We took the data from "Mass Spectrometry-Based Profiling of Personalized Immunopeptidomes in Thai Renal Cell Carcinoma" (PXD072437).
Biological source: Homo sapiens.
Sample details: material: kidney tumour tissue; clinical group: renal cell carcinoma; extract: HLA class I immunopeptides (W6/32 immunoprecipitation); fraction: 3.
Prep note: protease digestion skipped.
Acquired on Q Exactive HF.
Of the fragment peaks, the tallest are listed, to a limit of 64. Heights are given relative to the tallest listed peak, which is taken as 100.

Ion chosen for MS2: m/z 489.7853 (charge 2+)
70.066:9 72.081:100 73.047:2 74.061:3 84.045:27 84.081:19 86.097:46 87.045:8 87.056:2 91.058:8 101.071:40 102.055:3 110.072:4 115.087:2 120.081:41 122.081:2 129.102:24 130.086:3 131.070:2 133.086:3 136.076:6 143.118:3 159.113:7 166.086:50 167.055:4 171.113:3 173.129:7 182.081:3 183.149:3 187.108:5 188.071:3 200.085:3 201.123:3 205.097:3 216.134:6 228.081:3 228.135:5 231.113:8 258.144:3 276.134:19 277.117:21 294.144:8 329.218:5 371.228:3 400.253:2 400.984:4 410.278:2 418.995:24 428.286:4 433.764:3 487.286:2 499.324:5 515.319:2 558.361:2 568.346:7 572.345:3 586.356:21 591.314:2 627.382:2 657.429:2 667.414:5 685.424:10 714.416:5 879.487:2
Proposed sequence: VSKISAVQF, probability 99%
PTMs: none | Elemental formula: C45H75N11O13 | Precursor mass error: +1.5 ppm | Matched intensity: 75% | Bond coverage: 7 of 8 | From protein: cGMP-inhibited 3',5'-cyclic phosphodiesterase 3A (PDE3A, Q14432) | Organism: Homo sapiens | Neutral mass: 977.556 Da | Residues the ladder does not order: K3-I4
Marked peaks:
imm V	72.081
imm Q-NH3	84.045
imm K-NH3	84.081
imm L/I	86.097
imm Q	101.071
imm F	120.081
int(AV-CO)	143.118
a2	159.113
y1	166.086
int(AV)	171.113
int(IS-CO)	173.129
b2	187.108
int(IS)	201.123
int(SK)	216.134
int(VQ)	228.135
int(SAV)	258.144
y2-H2O	276.134
y2-NH3	277.117
y2	294.144
int(SKI)	329.218
int(ISAV)	371.228
int(KISA)	400.253
b4-H2O	410.278
b4	428.286
b5	515.319
a6	558.361
b6-H2O	568.346
b6	586.356
a7	657.429
b7-H2O	667.414
b7	685.424
y8	879.487